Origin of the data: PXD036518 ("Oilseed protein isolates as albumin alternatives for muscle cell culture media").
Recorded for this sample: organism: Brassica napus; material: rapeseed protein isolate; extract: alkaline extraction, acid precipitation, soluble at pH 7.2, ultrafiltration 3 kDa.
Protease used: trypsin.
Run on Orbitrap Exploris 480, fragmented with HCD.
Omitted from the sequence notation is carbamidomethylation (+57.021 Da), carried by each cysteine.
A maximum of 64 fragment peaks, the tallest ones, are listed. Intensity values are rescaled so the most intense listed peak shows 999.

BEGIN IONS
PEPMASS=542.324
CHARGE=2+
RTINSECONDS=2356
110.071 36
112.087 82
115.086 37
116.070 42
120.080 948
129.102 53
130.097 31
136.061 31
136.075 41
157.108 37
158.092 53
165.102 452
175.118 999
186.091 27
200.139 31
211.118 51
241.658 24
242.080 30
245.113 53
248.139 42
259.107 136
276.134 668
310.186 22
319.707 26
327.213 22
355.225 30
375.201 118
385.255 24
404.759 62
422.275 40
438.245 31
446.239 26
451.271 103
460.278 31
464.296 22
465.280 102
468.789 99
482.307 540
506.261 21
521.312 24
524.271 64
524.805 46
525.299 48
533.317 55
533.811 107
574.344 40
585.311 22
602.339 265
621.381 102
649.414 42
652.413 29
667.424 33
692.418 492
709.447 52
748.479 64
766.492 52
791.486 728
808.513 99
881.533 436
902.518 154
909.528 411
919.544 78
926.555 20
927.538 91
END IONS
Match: FQVARPPIR
Posterior probability: 0.50
Close rivals: FQVARPPLR (0.50)
Leucine and isoleucine cannot be told apart here.
Peak assignments under the best match:
- 175.118: y1
- 120.080: immonium F
- 791.486: y7-NH3
- 276.134: b2
- 482.307: y4
- 692.418: y6-NH3
- 881.533: a8
- 909.528: b8
- 602.339: b5
- 259.107: b2-NH3
- 375.201: b3
- 533.811: precursor-NH3²⁺
- 465.280: y4-NH3
- 621.381: y5-NH3
- 468.789: y8²⁺
- 808.513: y7
- 112.087: immonium R-NH3
- 919.544: y8-NH3
- 404.759: y7²⁺
- 533.317: precursor-H2O²⁺
- 158.092: y1-NH3
- 709.447: y6
- 248.139: a2
- 574.344: a5
- 157.108: y1-H2O
- 460.278: y8-NH3²⁺
- 355.225: y6²⁺
- 446.239: b4
- 319.707: y5²⁺
- 241.658: y4²⁺
- 385.255: y3
- 327.213: internal VAR
- 464.296: y4-H2O
- 585.311: b5-NH3